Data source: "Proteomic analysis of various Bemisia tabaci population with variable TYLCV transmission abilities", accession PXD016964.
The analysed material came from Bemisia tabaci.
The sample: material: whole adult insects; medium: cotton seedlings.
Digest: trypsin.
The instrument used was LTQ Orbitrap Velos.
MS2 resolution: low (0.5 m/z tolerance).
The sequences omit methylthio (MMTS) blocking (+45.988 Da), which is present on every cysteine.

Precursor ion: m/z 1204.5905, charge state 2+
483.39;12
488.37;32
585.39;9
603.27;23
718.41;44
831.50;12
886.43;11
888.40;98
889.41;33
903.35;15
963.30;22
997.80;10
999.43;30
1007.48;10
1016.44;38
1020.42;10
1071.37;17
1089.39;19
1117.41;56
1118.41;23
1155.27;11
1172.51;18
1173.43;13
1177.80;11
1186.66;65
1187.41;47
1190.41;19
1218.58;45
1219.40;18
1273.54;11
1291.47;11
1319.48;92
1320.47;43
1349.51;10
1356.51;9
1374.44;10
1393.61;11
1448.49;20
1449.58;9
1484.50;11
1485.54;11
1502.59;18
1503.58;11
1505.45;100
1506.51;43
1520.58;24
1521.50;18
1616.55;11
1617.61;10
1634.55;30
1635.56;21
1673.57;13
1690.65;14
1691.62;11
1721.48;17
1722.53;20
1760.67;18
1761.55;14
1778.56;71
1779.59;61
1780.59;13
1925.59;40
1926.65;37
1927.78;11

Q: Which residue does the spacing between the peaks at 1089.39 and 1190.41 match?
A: The gap is 101.02, which matches threonine (T), residue mass 101.05.

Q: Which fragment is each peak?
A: y4 = 488.37; y5 +D = 603.27; y6 +D = 718.41; y7 +L = 831.50; y8 +G = 888.40; y9 +Q = 1016.44; y10 +T = 1117.41; y11 +T = 1218.58; y12 +T = 1319.48; y13 +E = 1448.49; y14 +G = 1505.45; y15 +E = 1634.55; y16 +S = 1721.48; y17 +G = 1778.56; y18 +F = 1925.59; y18^2 = 963.30; b5 = 483.39; b9 = 903.35; b11 +GE = 1089.39; b12 +T = 1190.41; b13 +T = 1291.47; b15 +TQ = 1520.58; b17 +GL = 1690.65; y9-17 = 999.43; y15-18 = 1616.55; y17-18 = 1760.67; b9-17 = 886.43; b11-18 = 1071.37; b12-18 = 1172.51; b13-18 = 1273.54; b14-18 = 1374.44; b15-18 = 1502.59; b17-17 = 1673.57; y8 13C = 889.41; y10 13C = 1118.41; y11 13C = 1219.40; y12 13C = 1320.47; y13 13C = 1449.58; y14 13C = 1506.51; b15 13C = 1521.50; y15-18 13C = 1617.61; y15 13C = 1635.56; b17 13C = 1691.62; y16 13C = 1722.53; y17-18 13C = 1761.55; y17 13C = 1779.59; y18 13C = 1926.65

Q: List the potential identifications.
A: GVVNLFGSEGETTTQGLDDLAER, 0.90

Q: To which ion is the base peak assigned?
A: The m/z 1505.45 peak is y14, meaning the last 14 residues (GETTTQGLDDLAER), charge 1+.

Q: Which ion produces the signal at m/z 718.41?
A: What appears at m/z 718.41 is y6, namely the last 6 residues (DDLAER), charge 1+.

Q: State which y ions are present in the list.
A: y4, y5, y6, y7, y8, y9, y10, y11, y12, y13, y14, y15, y16, y17 and y18.